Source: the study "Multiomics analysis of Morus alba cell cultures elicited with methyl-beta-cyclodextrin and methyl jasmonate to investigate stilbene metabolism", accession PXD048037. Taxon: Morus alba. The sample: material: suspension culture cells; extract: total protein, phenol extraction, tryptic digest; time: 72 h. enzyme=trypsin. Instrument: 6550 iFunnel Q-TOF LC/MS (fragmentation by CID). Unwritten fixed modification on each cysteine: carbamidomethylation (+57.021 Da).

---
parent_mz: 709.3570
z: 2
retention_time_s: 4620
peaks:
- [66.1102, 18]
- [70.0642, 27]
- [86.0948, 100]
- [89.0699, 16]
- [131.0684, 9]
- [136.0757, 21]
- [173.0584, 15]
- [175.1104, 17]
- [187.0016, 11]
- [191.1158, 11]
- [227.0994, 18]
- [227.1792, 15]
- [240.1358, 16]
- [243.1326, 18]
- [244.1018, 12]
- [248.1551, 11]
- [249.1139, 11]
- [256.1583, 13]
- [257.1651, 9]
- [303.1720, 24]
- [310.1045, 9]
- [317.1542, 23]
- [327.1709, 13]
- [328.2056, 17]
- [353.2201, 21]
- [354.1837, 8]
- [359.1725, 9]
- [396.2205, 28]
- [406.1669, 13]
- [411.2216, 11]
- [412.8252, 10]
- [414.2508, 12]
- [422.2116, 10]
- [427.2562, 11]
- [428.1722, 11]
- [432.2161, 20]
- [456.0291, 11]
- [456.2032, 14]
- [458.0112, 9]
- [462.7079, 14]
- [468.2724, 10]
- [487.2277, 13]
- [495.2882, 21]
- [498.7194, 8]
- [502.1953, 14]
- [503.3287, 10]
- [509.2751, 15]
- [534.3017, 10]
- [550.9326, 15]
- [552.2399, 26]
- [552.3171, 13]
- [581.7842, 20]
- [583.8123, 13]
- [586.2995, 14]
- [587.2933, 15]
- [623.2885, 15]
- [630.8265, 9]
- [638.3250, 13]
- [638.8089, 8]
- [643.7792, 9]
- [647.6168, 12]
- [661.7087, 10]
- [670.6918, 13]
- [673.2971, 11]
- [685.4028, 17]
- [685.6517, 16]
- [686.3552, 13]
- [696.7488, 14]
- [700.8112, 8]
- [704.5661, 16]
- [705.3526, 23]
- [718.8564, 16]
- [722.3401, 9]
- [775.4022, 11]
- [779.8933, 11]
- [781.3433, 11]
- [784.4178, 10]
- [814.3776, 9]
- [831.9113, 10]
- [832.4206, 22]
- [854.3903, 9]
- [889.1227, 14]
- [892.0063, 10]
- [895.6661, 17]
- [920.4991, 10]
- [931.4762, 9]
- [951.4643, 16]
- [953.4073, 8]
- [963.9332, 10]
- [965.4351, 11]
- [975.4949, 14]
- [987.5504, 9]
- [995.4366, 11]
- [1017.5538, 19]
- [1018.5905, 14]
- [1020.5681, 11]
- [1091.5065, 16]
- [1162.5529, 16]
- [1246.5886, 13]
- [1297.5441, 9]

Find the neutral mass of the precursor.
1416.699 Da, found by subtracting 1.00728 from the m/z and multiplying the difference by 2.

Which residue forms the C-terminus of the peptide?
Arginine (R)

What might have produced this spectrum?
[+43.0058]-VIACVGETLEQR
Probability correct: 0.85

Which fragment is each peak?
imm(L/I) at 86.0948, y2 at 303.1720, y7 at 832.4206, y10(2+) at 581.7842, y3 at 432.2161, y10 at 1162.5529, y9 at 1091.5065, b5 at 586.2995, b4 at 487.2277, y11(2+) at 638.3250, y6 at 775.4022, y8 at 931.4762

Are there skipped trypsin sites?
None.

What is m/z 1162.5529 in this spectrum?
The annotation at m/z 1162.5529 is y10, which stands for the last 10 residues (ACVGETLEQR), charge 1+.